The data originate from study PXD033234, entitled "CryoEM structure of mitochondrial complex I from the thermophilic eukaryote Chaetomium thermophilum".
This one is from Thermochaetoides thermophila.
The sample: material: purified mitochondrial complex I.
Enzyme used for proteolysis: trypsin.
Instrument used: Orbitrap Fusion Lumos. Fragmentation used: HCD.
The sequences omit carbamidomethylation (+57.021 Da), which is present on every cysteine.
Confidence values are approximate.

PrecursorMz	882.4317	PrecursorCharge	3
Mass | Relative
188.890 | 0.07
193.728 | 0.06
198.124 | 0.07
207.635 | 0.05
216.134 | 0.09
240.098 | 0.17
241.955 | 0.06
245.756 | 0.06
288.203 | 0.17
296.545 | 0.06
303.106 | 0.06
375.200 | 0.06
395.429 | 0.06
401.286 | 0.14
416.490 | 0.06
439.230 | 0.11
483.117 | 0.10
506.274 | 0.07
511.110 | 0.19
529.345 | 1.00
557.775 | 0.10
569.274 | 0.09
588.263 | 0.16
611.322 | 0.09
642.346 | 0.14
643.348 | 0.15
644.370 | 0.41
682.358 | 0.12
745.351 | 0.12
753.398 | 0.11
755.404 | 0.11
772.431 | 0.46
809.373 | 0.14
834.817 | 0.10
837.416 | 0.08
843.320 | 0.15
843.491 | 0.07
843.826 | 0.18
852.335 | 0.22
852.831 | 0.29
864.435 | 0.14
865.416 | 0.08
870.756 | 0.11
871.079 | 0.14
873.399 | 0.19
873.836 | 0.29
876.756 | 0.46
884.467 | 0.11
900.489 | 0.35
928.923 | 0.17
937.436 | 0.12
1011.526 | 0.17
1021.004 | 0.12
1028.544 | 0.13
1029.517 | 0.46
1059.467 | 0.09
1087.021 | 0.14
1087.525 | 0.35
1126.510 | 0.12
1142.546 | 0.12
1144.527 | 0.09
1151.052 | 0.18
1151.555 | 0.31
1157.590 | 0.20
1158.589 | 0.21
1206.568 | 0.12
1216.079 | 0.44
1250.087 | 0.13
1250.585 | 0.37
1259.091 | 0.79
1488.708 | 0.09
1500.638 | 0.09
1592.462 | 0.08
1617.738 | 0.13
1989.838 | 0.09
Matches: {"KSEQDALRGETGSEEQQQDGALIR": 0.99}
Modified residues: none
Precursor mass error: +1.7 ppm
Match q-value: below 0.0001
Organism: Chaetomium thermophilum
Stretches of unproven order: A6-E10, T11-E14, G20-A21, I23-R24
Annotation: 529.345 = y5, 1259.091 = y23 2+, 772.431 = y7, 1029.517 = y19 2+, 876.756 = precursor-NH3 3+, 644.370 = y6, 1250.585 = y23-NH3 2+, 900.489 = y8, 1087.525 = y20 2+ 13C, 1151.555 = y21 2+ 13C, 1158.589 = y10 13C, 1157.590 = y10, 873.399 = b16 2+, 1151.052 = y21 2+, 928.923 = b17-NH3 2+, 288.203 = y2, 1011.526 = y9-NH3, 588.263 = b5, 1087.021 = y20 2+, 401.286 = y3, 809.373 = b15 2+, 1617.738 = b15, 1250.087 = y23-H2O 2+, 1028.544 = y9, 1021.004 = y19-NH3 2+, 937.436 = b17 2+, 1206.568 = y22-H2O 2+, 1142.546 = y21-NH3 2+, 755.404 = y7-NH3, 557.775 = b10 2+, 1488.708 = b14, 216.134 = b2, 198.124 = b2-H2O